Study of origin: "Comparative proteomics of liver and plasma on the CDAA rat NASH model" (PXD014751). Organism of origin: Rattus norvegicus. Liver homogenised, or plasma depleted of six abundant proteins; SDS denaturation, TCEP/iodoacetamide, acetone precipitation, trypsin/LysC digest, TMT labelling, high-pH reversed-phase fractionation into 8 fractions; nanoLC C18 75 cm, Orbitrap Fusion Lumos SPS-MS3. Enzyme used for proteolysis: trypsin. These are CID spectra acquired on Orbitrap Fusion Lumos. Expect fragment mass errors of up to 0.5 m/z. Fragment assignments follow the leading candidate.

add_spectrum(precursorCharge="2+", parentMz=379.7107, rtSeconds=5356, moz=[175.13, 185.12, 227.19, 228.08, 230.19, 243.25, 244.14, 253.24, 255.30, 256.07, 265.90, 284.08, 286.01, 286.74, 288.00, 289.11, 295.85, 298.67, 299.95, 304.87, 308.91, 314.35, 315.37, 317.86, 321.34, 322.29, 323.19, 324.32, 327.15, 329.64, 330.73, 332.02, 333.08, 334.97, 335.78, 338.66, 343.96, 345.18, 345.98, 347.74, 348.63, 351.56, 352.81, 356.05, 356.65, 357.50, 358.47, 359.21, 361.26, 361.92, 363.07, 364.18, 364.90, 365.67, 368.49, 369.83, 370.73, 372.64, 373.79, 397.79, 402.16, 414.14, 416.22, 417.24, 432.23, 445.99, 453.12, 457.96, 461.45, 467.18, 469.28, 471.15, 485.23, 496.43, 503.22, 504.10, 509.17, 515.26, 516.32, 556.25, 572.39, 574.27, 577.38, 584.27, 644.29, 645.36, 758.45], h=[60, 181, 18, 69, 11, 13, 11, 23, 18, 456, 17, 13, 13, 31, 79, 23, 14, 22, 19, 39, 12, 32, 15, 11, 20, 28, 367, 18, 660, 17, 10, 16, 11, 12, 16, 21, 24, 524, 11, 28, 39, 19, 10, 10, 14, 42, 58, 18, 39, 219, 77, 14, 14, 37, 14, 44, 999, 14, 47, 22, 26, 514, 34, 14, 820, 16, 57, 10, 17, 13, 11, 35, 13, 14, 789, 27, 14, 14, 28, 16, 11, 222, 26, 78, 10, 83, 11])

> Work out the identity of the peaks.
mz,ion
175.13,y(1)
345.18,y(3)
432.23,y(4)
503.22,y(5)
574.27,y(6)
645.36,y(7)
323.19,y(7) 2+
185.12,b(2)
256.07,b(3)
327.15,b(4)
414.14,b(5)
471.15,b(6)
584.27,b(7)
453.12,b(6)-H2O
228.08,a(3)
370.73,precursor-H2O 2+
504.10,y(5) isotope

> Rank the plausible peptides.
[+42.0106]-AAAASGLR (confident)